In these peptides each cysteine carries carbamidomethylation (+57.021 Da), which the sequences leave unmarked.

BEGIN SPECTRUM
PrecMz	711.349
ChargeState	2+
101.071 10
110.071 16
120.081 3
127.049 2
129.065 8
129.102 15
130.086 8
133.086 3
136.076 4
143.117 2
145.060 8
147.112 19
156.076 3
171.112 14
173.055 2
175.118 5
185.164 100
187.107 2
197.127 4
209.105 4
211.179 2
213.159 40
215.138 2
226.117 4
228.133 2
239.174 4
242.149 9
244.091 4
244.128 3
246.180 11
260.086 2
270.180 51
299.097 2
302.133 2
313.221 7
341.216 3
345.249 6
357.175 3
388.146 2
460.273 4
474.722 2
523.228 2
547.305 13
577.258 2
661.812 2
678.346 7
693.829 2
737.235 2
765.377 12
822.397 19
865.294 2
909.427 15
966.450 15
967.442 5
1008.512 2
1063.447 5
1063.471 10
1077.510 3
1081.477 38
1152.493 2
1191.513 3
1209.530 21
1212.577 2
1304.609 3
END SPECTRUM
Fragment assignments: 101.071 = int GA-CO, 127.049 = int GS-H2O, 129.065 = int GA, 129.102 = y1-H2O, 130.086 = y1-NH3, 143.117 = int LG-CO, 145.060 = int GS, 147.112 = y1, 171.112 = int LG, 173.055 = int N[+0.9840]G, 185.164 = a2, 213.159 = b2, 242.149 = int LGA, 244.091 = int GAN[+0.9840], 246.180 = y2, 260.086 = int N[+0.9840]GS, 270.180 = b3, 302.133 = int SDV, 313.221 = a4, 341.216 = b4, 345.249 = y3, 357.175 = int LGAN[+0.9840], 460.273 = y4, 474.722 = y10-H2O 2+, 547.305 = y5, 661.812 = y14 2+, 678.346 = y6, 765.377 = y7, 822.397 = y8, 909.427 = y9, 966.450 = y10, 1063.471 = y11-H2O, 1081.477 = y11, 1209.530 = y13, 1304.609 = y14-H2O
Possible identities:
1. VLGAN[+0.9840]GSGSMSDVVK	0.99
Mods: deamidation on N5; Share of listed intensity explained: 83%; Protein: Uncharacterized protein (DASC09_026390, A0AAV5QL13); Observed mass: 1420.683 Da

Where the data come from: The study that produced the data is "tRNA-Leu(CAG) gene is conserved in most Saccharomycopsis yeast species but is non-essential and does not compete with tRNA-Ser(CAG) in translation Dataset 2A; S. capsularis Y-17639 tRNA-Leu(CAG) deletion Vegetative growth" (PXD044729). Material from Saccharomycopsis capsularis was analysed. Cells from YPD agar (3 days, 25°C) lysed and digested with LysC/trypsin using the Preomics iST kit (whole lysate or iST fractionation); C18 nanoLC with an ACN gradient; Q Exactive data-dependent top-12 HCD acquisition. Sample details: strain: NRRL Y-17639; genotype: tRNA-Leu(CAG) deletion; material: cells; medium: YPD agar; time: 3 days vegetative growth. Digestion was done with trypsin. Acquired on Q Exactive. Note that fragments of known charge are reported as if singly charged.